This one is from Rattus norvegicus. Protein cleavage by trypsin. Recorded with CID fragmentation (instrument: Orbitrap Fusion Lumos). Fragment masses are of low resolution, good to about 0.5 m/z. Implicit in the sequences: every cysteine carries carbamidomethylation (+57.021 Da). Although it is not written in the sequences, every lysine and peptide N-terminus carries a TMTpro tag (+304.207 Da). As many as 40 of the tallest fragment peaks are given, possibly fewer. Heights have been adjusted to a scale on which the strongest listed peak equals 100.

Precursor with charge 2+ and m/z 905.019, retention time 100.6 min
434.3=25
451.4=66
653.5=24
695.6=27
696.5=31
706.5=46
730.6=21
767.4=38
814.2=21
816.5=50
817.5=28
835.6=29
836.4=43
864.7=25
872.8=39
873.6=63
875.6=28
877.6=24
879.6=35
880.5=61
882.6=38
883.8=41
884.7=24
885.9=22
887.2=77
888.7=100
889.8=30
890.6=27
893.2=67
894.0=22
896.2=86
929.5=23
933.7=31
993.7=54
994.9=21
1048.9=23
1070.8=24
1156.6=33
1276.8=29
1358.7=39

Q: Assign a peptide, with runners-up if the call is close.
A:
#1 EVYALLYSDK - 99%

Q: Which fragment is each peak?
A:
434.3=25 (b1)
451.4=66 (y1)
653.5=24 (y3)
695.6=27 (unassigned)
696.5=31 (b3)
706.5=46 (unassigned)
730.6=21 (unassigned)
767.4=38 (b4)
814.2=21 (unassigned)
816.5=50 (y4)
817.5=28 (y4 M+1)
835.6=29 (unassigned)
836.4=43 (unassigned)
864.7=25 (unassigned)
872.8=39 (unassigned)
873.6=63 (unassigned)
875.6=28 (unassigned)
877.6=24 (unassigned)
879.6=35 (unassigned)
880.5=61 (b5)
882.6=38 (unassigned)
883.8=41 (unassigned)
884.7=24 (unassigned)
885.9=22 (unassigned)
887.2=77 (unassigned)
888.7=100 (unassigned)
889.8=30 (unassigned)
890.6=27 (unassigned)
893.2=67 (unassigned)
894.0=22 (unassigned)
896.2=86 (prec-H2O(2+))
929.5=23 (y5)
933.7=31 (unassigned)
993.7=54 (b6)
994.9=21 (unassigned)
1048.9=23 (unassigned)
1070.8=24 (unassigned)
1156.6=33 (b7)
1276.8=29 (y8)
1358.7=39 (b9)